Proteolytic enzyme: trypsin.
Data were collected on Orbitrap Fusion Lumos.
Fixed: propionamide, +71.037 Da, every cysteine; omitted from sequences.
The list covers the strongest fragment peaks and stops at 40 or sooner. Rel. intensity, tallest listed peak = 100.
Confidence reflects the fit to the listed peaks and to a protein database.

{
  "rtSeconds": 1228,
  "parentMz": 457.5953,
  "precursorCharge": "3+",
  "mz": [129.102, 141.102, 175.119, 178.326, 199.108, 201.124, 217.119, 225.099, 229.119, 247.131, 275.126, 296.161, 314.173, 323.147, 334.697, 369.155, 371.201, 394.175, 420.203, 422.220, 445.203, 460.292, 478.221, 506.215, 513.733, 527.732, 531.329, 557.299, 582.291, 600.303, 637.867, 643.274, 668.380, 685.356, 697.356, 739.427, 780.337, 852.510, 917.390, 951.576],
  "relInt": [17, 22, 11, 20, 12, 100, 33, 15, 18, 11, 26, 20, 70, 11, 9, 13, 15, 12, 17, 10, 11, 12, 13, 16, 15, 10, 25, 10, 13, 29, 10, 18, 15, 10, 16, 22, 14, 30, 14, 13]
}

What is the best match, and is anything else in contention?
PAGGHVLAHAATIR - 99%

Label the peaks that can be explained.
{"175.119": "y1", "460.292": "y4", "531.329": "y5", "668.380": "y6", "334.697": "y6²⁺", "739.427": "y7", "852.510": "y8", "951.576": "y9", "420.203": "b5", "141.102": "a2", "323.147": "int(AGGH)"}

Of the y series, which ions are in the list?
y1, y4, y5, y6, y7, y8 and y9.

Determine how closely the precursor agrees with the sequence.
The theoretical m/z is 457.5932, which gives an error of +4.5 ppm.

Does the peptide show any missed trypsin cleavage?
No missed cleavages.

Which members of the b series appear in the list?
b5.